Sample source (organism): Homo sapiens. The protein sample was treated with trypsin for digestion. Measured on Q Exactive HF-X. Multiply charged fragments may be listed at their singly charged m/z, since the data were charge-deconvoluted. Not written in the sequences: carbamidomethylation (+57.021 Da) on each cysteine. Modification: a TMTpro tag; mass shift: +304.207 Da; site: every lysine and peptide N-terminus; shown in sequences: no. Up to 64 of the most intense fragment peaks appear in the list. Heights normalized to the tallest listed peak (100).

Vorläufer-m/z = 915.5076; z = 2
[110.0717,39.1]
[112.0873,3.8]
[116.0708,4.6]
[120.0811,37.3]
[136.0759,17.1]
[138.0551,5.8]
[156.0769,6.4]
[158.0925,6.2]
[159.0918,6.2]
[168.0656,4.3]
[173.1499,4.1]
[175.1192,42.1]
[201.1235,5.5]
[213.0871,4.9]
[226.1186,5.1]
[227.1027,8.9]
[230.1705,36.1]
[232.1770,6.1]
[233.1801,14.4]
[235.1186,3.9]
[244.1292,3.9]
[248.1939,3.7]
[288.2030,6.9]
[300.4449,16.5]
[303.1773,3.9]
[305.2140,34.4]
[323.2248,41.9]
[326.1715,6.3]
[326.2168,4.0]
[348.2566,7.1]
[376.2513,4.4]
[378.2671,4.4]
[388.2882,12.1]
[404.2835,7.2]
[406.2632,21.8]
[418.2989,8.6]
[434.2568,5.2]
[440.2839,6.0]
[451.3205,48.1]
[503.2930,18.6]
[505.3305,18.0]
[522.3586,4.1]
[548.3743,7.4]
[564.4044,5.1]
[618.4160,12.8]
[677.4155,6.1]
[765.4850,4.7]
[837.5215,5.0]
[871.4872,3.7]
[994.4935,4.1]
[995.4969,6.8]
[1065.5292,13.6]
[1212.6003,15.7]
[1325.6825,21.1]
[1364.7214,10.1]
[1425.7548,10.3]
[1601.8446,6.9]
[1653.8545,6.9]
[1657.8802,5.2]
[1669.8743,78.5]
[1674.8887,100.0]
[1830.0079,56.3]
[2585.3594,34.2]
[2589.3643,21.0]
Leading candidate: TVIFAGFSAESLAGR
Confidence: 99%
Elemental formula: C77[13C]7H133N19[15N]2O24; Theoretical neutral mass: 1829.0008 Da; Share of listed intensity explained: 32%; Backbone bonds with an ion: 8 of 14; Source protein: Acetyl-coenzyme A synthetase 2-like, mitochondrial (ACSS1, Q9NUB1); Order taken from the database: G6-E10, S11-L12, A13-G14
Annotation: 112.09 Imm-R-NH3; 120.08 Imm-F; 158.09 y1-NH3; 175.12 y1; 303.18 y3; 305.21 cleaved tag; 378.27 a1; 406.26 b1; 503.29 y5; 505.33 b2; 618.42 b3; 765.49 b4; 994.49 y10; 1065.53 y11; 1212.60 y12; 1325.68 y13; 1830.01 prec